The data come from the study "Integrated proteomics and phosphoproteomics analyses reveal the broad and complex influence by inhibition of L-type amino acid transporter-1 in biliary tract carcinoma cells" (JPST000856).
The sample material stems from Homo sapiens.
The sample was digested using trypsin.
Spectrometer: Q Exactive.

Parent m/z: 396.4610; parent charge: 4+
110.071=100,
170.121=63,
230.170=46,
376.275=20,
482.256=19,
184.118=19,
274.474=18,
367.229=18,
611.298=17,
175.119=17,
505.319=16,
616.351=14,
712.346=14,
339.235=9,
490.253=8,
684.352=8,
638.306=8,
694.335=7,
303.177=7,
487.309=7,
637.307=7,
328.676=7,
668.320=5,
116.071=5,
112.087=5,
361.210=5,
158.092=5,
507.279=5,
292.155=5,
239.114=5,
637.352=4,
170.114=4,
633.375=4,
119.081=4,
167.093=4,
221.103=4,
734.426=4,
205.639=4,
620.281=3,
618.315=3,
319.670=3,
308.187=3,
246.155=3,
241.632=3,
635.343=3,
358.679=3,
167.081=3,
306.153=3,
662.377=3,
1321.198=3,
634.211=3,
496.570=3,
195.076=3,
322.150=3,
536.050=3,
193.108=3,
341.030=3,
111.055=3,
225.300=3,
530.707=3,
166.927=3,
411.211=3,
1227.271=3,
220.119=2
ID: [TMT6plex]-HDETHTQEK[TMT6plex]
Conf.: high, 99%
Could also be: none found
Chemical formula: C61[13C]8H109N17[15N]2O23; Cleavages seen: 8 of 8; Taxon: Homo sapiens
Annotation:
110.071=100 <H immonium>,
170.121=63 <unknown>,
230.170=46 <cleaved tag>,
376.275=20 <y1>,
482.256=19 <b2>,
184.118=19 <b1(2+)>,
274.474=18 <unknown>,
367.229=18 <b1>,
611.298=17 <b3>,
175.119=17 <unknown>,
505.319=16 <y2>,
616.351=14 <y3-NH3>,
712.346=14 <b4>,
339.235=9 <a1>,
490.253=8 <unknown>,
684.352=8 <a4>,
638.306=8 <unknown>,
694.335=7 <b4-H2O>,
303.177=7 <unknown>,
487.309=7 <y2-H2O>,
637.307=7 <unknown>,
328.676=7 <unknown>,
668.320=5 <unknown>,
116.071=5 <unknown>,
112.087=5 <unknown>,
361.210=5 <unknown>,
158.092=5 <unknown>,
507.279=5 <unknown>,
292.155=5 <unknown>,
239.114=5 <int(TH)>,
637.352=4 <unknown>,
170.114=4 <unknown>,
633.375=4 <y3>,
119.081=4 <unknown>,
167.093=4 <unknown>,
221.103=4 <int(TH-H2O)>,
734.426=4 <y4>,
205.639=4 <unknown>,
620.281=3 <unknown>,
618.315=3 <unknown>,
319.670=3 <unknown>,
308.187=3 <y3-H2O(2+)>,
246.155=3 <unknown>,
241.632=3 <b2(2+)>,
635.343=3 <unknown>,
358.679=3 <unknown>,
167.081=3 <unknown>,
306.153=3 <b3(2+)>,
662.377=3 <unknown>,
1321.198=3 <unknown>,
634.211=3 <unknown>,
496.570=3 <unknown>,
195.076=3 <unknown>,
322.150=3 <unknown>,
536.050=3 <unknown>,
193.108=3 <unknown>,
341.030=3 <unknown>,
111.055=3 <unknown>,
225.300=3 <unknown>,
530.707=3 <unknown>,
166.927=3 <unknown>,
411.211=3 <unknown>,
1227.271=3 <unknown>,
220.119=2 <unknown>